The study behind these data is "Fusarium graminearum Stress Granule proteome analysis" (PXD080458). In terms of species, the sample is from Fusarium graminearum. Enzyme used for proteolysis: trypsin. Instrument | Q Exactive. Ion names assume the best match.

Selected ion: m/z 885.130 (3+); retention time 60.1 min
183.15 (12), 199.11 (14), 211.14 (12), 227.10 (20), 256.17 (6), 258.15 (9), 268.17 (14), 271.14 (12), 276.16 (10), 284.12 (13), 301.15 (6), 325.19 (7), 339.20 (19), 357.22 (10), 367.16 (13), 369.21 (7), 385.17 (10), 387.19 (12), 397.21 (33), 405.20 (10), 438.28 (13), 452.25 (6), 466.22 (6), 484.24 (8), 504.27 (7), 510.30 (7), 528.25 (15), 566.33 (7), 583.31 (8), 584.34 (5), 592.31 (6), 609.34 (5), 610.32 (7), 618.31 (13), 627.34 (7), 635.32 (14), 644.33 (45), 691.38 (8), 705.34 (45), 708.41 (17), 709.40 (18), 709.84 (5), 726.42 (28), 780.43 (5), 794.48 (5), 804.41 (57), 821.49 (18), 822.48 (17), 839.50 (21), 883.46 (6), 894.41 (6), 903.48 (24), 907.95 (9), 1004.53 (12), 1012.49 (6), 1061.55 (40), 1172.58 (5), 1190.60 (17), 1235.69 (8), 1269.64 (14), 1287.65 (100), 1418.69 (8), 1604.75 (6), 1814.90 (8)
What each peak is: 276.16 y2 +EK, 405.20 y3 +E, 504.27 y4 +V, 618.31 y5 +N, 705.34 y6 +S, 804.41 y7 +V, 903.48 y8 +V, 452.25 y8^2, 1004.53 y9 +T, 1061.55 y10 +G, 1190.60 y11 +E, 1287.65 y12 +P, 644.33 y12^2, 1418.69 y13 +M, 709.84 y13^2, 1604.75 y15 +GE, 1814.90 y17 +PL, 907.95 y17^2, 256.17 b3 +AAL, 357.22 b4 +T, 627.34 b7 +VGN, 726.42 b8 +V, 839.50 b9 +L, 1235.69 b13, 258.15 y2-H2O, 387.19 y3-H2O, 1172.58 y11-H2O, 1269.64 y12-H2O, 635.32 y12-H2O^2, 339.20 b4-H2O, 438.28 b5-H2O, 609.34 b7-H2O, 610.32 b7-NH3, 708.41 b8-H2O, 709.40 b8-NH3, 821.49 b9-H2O, 822.48 b9-NH3, 183.15 internal-LP-CO, 199.11 internal-PE-CO, 211.14 internal-LP, 227.10 internal-PE, 268.17 internal-PLG, 271.14 internal-VGN, 284.12 internal-PEG, 301.15 internal-VSN, 385.17 internal-PEGT, 397.21 internal-PLGE, 484.24 internal-PEGTV, 528.25 internal-PLGEM, 583.31 internal-PEGTVV
Best candidate: AALTVGNVLPLGEMPEGTVVSNVEEK
Match confidence: 99%
Chemical formula: C115H193N29O40S
Bonds covered: 18 of 25
Source protein: Uncharacterized protein (FUG_LOCUS245058, A0A679NLN3)
Taxon: Gibberella zeae
Neutral mass: 2652.368 Da